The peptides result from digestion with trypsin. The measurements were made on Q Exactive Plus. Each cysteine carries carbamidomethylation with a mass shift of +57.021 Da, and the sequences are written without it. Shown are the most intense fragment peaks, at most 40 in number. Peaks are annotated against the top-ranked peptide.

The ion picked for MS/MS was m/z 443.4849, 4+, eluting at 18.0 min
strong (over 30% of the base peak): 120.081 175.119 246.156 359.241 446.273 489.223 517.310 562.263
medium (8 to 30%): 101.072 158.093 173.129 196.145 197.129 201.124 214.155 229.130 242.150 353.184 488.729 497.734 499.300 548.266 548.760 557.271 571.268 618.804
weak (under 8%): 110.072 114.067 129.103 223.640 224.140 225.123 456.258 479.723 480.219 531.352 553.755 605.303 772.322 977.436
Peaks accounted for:
y1 +R	175.119
y2 +A	246.156
y3 +L	359.241
y4 +S	446.273
y4++	223.640
y5 +A	517.310
b2 +QL	242.150
b8++	497.734
b9++ +F	571.268
y1-NH3	158.093
y2-NH3	229.130
y5-H2O	499.300
b2-H2O	224.140
b2-NH3	225.123
b3-NH3	353.184
b8-NH3	977.436
b8-H2O++	488.729
b8-NH3++	489.223
b9-H2O++	562.263
b10-H2O++	618.804
a1	101.072
a2	214.155
int SL-CO	173.129
int SL	201.124
H immonium	110.072
F immonium	120.081
Candidate: QLQKDHEDFLASLAR
Match probability: 0.99
Next best: none close
Modifications: none
Molecular formula: C77H123N23O25
Calculated monoisotopic mass: 1769.9060 Da
Precursor mass error: +2.5 ppm
Matched intensity: 83%
Cleavages seen: 8 of 14
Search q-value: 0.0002
Neutral mass: 1769.910 Da